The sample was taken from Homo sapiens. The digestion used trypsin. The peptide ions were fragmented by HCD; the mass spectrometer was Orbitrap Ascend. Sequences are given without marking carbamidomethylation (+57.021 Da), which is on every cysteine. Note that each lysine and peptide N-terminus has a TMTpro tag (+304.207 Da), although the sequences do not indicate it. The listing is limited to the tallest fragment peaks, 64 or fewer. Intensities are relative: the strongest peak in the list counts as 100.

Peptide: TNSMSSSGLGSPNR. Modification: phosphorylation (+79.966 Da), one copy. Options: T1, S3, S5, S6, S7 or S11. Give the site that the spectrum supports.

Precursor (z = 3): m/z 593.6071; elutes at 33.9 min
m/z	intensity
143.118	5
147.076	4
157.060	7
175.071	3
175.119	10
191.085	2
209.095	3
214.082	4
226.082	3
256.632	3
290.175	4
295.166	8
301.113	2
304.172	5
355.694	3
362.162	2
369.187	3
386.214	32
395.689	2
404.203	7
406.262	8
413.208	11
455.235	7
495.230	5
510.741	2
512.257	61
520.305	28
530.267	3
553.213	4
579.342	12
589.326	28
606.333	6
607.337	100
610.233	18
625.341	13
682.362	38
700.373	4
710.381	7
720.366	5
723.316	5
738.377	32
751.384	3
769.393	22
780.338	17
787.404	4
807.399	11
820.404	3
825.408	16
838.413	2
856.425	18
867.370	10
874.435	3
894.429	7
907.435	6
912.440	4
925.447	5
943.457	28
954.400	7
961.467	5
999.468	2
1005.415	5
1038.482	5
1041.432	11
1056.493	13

Fits S11, not S7: y5 at 610.233, y7 at 780.338 and b8 at 1056.493. When tested against y5 at 610.233, y7 at 780.338 and b8 at 1056.493, the placement at S11 holds and the placement at S6 does not. Compatible with y5 at 610.233, y7 at 780.338 and b5 at 825.408: S11. Not compatible: S5. S11 bears the modification, and the peptide is TNSMSSSGLGS[Phospho]PNR.

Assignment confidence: 0.99
Fragment annotation: b3 = 607.337, y5-H3PO4 = 512.257, y7-H3PO4 = 682.362, y3 = 386.214, b4 = 738.377, b3-H2O = 589.326, y10-H3PO4 = 943.457, b2 = 520.305, y8-H3PO4 = 769.393, y5 = 610.233, y9-H3PO4 = 856.425, y7 = 780.338, b5 = 825.408, b8 = 1056.493, y6-H3PO4 = 625.341, a3 = 579.342, b5-H2O = 807.399, y10 = 1041.432, y1 = 175.119, y8 = 867.370, b1 = 406.262, a4 = 710.381, y9 = 954.400, b6-H2O = 894.429, int(SS-H2O) = 157.060, y4-H3PO4 = 455.235, y6 = 723.316, b4-H2O = 720.366, b8-H2O = 1038.482, y4 = 553.213, b6 = 912.440, int(SS-CO) = 147.076, y3-NH3 = 369.187, y5-H3PO4²⁺ = 256.632, int(SS) = 175.071, b7 = 999.468, y6²⁺ = 362.162